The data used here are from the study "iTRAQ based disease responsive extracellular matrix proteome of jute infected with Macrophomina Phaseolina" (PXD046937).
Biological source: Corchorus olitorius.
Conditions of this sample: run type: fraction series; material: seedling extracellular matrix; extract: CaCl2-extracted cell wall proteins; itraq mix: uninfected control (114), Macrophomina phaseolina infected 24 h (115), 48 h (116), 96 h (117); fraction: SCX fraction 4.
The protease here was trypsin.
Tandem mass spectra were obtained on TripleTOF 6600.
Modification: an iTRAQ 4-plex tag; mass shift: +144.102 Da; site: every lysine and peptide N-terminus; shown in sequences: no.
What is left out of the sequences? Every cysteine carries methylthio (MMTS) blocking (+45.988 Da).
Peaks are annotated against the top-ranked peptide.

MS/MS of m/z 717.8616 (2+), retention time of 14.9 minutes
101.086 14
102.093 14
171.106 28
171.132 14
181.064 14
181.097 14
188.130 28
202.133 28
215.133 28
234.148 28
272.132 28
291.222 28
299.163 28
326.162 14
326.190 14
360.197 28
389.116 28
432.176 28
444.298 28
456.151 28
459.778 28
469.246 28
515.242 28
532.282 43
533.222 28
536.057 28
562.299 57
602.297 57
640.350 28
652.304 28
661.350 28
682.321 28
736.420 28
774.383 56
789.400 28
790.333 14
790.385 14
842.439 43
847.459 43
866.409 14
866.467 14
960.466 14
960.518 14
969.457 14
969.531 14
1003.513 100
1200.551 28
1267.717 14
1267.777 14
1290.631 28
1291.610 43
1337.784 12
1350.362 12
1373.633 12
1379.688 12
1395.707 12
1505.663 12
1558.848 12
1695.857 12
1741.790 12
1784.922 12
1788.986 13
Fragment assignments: 661.35 = y5 | 789.40 = y6 +Q | 1003.51 = y8 +TL | 202.13 = b1 +G | 533.22 = b4 +DDT | 774.38 = b6 +LQ | 272.13 = y2-NH3
Proposed peptides:
1) GDDTLQVWSNR: 0.90
Modifications: only the fixed ones; Elemental formula: C58[13C]3H95N18[15N]O21; Precursor error: +4.6 ppm; Explained intensity: 19%; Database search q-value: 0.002; Residues whose order the peaks leave open: V7-R11